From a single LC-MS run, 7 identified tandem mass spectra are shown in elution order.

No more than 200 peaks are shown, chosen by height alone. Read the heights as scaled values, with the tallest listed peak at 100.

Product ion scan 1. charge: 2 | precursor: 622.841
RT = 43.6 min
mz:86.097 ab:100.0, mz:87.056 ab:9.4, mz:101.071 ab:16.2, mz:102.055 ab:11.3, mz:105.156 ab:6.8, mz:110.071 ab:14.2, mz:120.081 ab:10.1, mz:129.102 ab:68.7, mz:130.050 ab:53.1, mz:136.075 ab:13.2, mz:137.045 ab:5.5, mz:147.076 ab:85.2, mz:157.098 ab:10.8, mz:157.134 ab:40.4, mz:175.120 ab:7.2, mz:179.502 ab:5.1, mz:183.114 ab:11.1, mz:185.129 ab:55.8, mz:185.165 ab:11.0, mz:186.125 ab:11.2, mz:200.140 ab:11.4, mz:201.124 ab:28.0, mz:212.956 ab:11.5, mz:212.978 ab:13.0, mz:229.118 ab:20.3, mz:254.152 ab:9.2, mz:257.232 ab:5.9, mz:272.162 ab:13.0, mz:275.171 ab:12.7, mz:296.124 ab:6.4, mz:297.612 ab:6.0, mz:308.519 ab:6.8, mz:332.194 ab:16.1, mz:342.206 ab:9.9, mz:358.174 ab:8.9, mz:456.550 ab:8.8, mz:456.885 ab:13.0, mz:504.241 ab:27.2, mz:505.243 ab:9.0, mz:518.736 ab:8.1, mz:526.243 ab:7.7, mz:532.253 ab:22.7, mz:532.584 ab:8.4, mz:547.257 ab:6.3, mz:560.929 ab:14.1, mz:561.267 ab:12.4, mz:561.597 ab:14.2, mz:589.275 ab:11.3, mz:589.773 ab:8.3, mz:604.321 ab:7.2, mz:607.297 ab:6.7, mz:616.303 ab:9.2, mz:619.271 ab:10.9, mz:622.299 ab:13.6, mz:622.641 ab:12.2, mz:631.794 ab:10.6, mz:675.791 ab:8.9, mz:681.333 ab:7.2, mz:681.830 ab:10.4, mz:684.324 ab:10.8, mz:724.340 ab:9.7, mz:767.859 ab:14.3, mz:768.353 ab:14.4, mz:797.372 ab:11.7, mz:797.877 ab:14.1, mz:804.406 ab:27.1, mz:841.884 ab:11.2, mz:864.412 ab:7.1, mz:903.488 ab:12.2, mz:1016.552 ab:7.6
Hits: {"EVLVAESELQK": "98%"}
Protein's organism: Bos taurus | Measured neutral mass: 1243.667 Da
Labelled peaks: immonium L/I 86.097, immonium Q 101.071, a1 102.055, y1-H2O 129.102, a2 201.124, b2 229.118, y2 275.171, b3 342.206, y5 604.321, y7 804.406, y8 903.488, y9 1016.552

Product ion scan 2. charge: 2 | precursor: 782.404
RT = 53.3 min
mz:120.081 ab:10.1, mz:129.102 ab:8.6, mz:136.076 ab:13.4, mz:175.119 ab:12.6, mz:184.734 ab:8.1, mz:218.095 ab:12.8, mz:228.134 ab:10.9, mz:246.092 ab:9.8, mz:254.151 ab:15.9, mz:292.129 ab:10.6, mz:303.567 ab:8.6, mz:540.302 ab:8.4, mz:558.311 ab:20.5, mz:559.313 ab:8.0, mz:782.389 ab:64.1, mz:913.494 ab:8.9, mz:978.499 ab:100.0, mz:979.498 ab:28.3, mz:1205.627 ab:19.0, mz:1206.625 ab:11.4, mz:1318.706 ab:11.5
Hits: {"AC[+71.0371]LGGLPSNAYSAIR": "90%"}
Protein's organism: Bos taurus | Measured neutral mass: 1562.793 Da
Labelled peaks: immonium Y 136.076, y1 175.119, a2 218.095, internal-LGG 228.134, b2 246.092, y9 978.499, y9 isotope 979.498, y12 1205.627, y12 isotope 1206.625, y13 1318.706

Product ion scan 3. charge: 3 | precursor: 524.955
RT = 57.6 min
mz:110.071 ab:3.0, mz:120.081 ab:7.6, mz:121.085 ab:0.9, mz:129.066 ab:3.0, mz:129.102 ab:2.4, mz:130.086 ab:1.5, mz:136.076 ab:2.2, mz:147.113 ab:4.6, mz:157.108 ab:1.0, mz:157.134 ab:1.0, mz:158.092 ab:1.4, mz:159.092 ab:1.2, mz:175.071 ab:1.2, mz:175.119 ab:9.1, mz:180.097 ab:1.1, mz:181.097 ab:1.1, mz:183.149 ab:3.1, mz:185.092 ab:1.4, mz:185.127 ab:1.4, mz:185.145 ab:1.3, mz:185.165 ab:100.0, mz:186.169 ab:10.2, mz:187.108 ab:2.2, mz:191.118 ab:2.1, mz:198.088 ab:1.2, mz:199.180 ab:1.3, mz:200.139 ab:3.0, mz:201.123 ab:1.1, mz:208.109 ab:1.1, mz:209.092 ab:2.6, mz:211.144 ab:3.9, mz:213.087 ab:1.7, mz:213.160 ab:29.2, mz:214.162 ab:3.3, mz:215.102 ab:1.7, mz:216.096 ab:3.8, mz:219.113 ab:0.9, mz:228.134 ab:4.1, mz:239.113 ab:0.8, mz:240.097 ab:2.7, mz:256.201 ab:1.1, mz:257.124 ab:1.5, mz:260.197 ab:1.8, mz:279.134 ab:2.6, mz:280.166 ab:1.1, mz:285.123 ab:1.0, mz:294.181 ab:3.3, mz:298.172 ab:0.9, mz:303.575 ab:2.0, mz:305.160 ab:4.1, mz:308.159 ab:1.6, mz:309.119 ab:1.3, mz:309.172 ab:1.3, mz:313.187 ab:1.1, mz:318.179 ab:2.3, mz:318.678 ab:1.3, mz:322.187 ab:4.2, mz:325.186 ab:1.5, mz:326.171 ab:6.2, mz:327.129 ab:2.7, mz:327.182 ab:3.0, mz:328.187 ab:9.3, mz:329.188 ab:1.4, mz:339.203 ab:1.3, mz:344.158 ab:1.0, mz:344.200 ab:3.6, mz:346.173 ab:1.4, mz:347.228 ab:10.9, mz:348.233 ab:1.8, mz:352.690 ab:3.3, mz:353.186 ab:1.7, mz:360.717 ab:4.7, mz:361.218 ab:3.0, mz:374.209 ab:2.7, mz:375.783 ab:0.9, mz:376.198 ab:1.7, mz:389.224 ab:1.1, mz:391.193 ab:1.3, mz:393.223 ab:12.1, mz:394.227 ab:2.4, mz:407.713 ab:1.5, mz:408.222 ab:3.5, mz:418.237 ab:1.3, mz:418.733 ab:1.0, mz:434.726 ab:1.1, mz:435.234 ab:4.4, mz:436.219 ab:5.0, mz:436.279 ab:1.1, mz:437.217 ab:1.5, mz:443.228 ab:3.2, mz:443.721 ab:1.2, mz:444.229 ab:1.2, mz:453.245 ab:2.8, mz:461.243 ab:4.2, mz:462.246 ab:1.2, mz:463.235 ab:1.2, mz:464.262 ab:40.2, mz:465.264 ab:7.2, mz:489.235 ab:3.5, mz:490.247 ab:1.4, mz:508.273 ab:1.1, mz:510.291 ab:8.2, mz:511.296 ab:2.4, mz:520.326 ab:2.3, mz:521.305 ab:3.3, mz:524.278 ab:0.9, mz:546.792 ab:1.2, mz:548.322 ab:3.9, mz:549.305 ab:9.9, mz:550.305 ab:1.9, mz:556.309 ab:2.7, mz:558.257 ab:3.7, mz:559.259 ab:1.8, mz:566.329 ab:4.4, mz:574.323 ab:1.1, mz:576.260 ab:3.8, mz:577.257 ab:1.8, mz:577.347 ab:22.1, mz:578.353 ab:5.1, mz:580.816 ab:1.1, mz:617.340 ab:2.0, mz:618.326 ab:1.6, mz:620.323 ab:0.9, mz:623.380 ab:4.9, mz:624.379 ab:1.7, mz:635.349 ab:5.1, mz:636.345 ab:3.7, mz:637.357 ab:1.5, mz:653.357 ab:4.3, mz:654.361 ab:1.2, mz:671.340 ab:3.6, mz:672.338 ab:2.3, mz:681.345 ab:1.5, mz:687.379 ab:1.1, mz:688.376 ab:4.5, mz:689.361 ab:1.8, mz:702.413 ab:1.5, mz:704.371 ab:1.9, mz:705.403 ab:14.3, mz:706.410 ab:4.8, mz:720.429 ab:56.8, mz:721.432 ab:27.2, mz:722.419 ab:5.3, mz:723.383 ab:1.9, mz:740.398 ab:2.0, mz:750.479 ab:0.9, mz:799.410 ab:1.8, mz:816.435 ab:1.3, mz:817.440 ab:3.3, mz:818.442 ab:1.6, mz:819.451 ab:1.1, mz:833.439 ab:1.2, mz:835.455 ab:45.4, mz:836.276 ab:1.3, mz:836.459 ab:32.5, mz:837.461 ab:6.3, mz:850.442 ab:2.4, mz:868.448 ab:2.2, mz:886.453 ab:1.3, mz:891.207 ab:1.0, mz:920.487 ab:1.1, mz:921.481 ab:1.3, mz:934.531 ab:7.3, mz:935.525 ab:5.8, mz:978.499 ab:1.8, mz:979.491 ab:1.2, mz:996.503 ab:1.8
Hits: {"QPINISSQQLAAFR": "99%"}
Protein's organism: Bos taurus | Measured neutral mass: 1571.843 Da
Labelled peaks: immonium F 120.081, immonium F isotope 121.085, y1-H2O 157.108, y1-NH3 158.092, y1 175.119, b2-H2O 208.109, b2-NH3 209.092, y2-NH3 305.160, internal-QLA 313.187, y2 322.187, internal-PIN 325.186, b3 339.203, internal-SQQ 344.158, y3-NH3 376.198, y3 393.223, y3 isotope 394.227, b4-H2O 435.234, b4-NH3 436.219, b4 453.245, y4 464.262, y4 isotope 465.264, b5-H2O 548.322, b5-NH3 549.305, b5-NH3 isotope 550.305, b5 566.329, y5 577.347, y5 isotope 578.353, b6-H2O 635.349, b6 653.357, b6 isotope 654.361, y6-NH3 688.376, y6 705.403, y6 isotope 706.410, b7 740.398, y7-NH3 816.435, b8-H2O 850.442, b8 868.448, y8 920.487, b9-H2O 978.499, b9 996.503

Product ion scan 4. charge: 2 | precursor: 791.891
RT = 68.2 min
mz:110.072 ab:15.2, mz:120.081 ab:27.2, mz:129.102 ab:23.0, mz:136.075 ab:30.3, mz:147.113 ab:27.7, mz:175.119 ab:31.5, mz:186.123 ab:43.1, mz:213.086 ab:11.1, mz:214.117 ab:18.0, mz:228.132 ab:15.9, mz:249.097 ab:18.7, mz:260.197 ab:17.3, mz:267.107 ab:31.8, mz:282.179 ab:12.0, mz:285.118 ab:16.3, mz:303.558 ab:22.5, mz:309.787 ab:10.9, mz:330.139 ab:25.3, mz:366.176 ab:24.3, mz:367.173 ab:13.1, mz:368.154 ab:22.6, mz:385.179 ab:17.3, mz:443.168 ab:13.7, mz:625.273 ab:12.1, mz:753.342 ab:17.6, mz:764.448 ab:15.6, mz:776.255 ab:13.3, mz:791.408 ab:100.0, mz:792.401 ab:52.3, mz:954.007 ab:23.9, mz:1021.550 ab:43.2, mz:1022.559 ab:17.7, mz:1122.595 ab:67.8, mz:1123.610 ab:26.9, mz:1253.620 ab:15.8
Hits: {"GGNTMTGEAIDYLIK": "90%"}
Protein's organism: Bos taurus | Measured neutral mass: 1581.767 Da
Labelled peaks: y1-H2O 129.102, immonium Y 136.075, y1 147.113, y2 260.197, b4 330.139, b5-H2O 443.168, y6 764.448, y9 1021.550, y9 isotope 1022.559, y10 1122.595, y11 1253.620

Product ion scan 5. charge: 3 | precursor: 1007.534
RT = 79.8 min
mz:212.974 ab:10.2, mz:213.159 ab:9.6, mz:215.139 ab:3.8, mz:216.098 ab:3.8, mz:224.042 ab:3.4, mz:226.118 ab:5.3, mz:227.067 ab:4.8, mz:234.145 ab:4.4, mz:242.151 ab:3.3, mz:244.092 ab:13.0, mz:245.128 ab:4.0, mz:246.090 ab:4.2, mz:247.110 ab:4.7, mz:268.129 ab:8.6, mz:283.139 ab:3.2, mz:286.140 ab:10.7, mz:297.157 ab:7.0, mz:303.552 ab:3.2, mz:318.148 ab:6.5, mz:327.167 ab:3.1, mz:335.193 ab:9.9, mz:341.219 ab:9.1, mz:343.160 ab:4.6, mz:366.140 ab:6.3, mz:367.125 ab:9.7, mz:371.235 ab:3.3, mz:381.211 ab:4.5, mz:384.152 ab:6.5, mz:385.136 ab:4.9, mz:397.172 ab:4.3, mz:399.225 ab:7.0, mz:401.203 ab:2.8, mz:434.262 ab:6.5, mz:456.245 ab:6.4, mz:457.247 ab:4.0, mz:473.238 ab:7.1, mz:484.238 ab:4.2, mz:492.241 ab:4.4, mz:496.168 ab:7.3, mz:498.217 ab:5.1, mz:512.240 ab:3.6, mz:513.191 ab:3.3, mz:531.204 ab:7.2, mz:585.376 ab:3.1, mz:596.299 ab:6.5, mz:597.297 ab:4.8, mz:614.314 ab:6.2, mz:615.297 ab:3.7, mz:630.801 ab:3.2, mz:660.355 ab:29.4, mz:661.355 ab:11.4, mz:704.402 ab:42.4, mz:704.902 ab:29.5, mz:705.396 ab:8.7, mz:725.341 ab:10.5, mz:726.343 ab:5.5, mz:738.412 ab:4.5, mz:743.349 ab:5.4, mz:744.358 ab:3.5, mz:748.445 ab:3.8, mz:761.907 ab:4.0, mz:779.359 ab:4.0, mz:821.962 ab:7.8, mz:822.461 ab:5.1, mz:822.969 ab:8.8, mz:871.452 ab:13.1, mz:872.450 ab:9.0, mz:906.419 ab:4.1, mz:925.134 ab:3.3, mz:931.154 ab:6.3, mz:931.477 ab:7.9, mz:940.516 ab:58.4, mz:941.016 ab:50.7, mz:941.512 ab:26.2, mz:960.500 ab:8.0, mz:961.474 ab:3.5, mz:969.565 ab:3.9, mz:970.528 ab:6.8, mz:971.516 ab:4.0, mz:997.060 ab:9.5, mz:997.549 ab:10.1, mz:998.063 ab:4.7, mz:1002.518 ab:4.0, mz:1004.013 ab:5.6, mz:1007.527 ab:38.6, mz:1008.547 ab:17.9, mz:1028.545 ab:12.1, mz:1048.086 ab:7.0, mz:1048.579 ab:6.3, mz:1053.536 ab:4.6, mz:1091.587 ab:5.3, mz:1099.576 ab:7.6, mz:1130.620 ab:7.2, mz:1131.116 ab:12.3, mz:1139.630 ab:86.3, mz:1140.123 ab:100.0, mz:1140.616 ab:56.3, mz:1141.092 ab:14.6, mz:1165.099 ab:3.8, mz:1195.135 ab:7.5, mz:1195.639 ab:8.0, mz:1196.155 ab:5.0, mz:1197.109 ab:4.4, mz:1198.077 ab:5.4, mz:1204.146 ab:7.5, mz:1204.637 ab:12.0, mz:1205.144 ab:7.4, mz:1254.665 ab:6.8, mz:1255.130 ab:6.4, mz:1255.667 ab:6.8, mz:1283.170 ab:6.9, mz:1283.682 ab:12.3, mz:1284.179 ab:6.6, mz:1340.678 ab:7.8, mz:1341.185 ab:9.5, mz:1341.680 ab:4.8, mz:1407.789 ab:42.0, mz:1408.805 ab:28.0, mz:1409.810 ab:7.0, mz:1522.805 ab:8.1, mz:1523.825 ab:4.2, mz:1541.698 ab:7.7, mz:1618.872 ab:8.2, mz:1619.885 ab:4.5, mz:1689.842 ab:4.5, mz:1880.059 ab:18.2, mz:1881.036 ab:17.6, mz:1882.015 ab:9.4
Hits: {"LVQDGTEPSTLPFLDPNARPLVPEVSTK": "98%"}
Protein's organism: Bos taurus | Measured neutral mass: 3019.580 Da
Labelled peaks: b2 213.159, internal-TL 215.139, internal-QD-CO 216.098, internal-QD 244.092, internal-PF 245.128, internal-PST-H2O 268.129, internal-PNA 283.139, internal-PST 286.140, y3 335.193, b3 341.219, internal-VQD 343.160, internal-PSTL 399.225, y4 434.262, b4 456.245, b4 isotope 457.247, internal-PFLD 473.238, b6-H2O 596.299, b6 614.314, y6 660.355, y6 isotope 661.355, y13++ 704.402, y13++ isotope 704.902, b7-H2O 725.341, b7-H2O isotope 726.343, b7 743.349, b7 isotope 744.358, y14++ 761.907, y17++ 940.516, y17++ isotope 941.016, y17++ 2nd isotope 941.512, y9 969.565, y18++ 997.060, y21-H2O++ 1130.620, y21-NH3++ 1131.116, y21++ 1139.630, y21++ isotope 1140.123, y21++ 2nd isotope 1140.616, y22-H2O++ 1195.135, y22-H2O++ isotope 1195.639, y22++ 1204.146, y23++ 1254.665, y24++ 1283.170, y24++ isotope 1283.682, y24++ 2nd isotope 1284.179, y25++ 1340.678, y25++ isotope 1341.185, y25++ 2nd isotope 1341.680, y13 1407.789, y14 1522.805, y15-NH3 1618.872, y15-NH3 isotope 1619.885, y17 1880.059

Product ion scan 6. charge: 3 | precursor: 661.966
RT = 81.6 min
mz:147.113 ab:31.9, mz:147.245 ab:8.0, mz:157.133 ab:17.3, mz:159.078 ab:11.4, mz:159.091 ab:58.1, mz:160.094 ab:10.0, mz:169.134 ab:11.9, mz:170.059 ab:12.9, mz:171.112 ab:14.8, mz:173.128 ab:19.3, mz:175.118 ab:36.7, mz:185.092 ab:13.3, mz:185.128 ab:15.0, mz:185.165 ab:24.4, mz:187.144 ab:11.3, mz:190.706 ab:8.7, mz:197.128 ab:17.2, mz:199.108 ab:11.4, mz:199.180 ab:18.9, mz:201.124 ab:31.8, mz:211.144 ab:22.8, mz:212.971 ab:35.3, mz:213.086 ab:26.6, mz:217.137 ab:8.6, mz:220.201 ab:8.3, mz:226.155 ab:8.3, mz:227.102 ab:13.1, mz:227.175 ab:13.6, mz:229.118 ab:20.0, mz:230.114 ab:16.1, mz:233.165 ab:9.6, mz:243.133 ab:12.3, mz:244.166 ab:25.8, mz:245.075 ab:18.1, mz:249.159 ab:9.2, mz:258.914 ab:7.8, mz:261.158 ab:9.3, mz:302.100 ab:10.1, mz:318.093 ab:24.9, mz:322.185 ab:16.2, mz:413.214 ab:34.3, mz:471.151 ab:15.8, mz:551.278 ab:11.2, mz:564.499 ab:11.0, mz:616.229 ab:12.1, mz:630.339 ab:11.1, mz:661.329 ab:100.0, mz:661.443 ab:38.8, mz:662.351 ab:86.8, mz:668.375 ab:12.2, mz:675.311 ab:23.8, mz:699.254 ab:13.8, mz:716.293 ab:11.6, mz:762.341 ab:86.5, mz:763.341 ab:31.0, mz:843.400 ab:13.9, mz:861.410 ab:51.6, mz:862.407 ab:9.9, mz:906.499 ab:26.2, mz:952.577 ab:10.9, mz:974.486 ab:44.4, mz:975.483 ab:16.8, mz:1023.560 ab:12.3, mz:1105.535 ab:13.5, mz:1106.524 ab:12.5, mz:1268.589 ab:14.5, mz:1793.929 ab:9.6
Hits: {"WGDEVEYMLVSFDHEK": "99%"}
Protein's organism: Bos taurus | Measured neutral mass: 1982.876 Da
Labelled peaks: y1 147.113, immonium W 159.091, immonium W isotope 160.094, internal-GDE 302.100, y3 413.214, y5 675.311, b6 716.293, y6 762.341, y6 isotope 763.341, y7-H2O 843.400, y7 861.410, y7 isotope 862.407, y8 974.486, y8 isotope 975.483, y9 1105.535, y10 1268.589

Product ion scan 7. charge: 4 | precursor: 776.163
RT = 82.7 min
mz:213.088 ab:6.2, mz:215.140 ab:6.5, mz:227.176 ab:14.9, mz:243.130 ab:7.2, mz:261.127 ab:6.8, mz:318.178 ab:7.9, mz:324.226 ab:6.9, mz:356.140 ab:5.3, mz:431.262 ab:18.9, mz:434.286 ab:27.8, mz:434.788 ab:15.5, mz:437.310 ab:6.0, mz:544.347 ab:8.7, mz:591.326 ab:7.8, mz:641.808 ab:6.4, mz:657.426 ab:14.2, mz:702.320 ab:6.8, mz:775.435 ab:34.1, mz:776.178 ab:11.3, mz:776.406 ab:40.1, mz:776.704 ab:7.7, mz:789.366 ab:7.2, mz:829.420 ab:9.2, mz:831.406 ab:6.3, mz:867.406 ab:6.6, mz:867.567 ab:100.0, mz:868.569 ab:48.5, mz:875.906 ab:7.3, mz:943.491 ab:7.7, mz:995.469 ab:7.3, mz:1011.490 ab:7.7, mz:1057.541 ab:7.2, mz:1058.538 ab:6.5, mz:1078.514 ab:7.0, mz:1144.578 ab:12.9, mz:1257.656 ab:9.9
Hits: {"LLESKEELDSLM[+15.9949]TDETVANVPILILGNK via the M+1 peak": "90%"}
Measured neutral mass: 3100.623 Da (M+1 peak)
Labelled peaks: b2 227.176, internal-LM[+15.9949] 261.127, y3 318.178, internal-PIL 324.226, y4 431.262, y8++ 434.286, y8++ isotope 434.788, internal-PILI 437.310, y5 544.347, y6 657.426, y8 867.567, y8 isotope 868.569, b9 1057.541, b9 isotope 1058.538, b10 1144.578, b11 1257.656

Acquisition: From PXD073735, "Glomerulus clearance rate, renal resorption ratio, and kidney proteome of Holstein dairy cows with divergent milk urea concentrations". Biological source: Bos taurus. Experimental condition: strain: German Holstein; material: kidney cortex and medulla; medium: total mixed ration, 15% crude protein. Protein cleavage by trypsin. For these measurements the instrument was Q Exactive HF.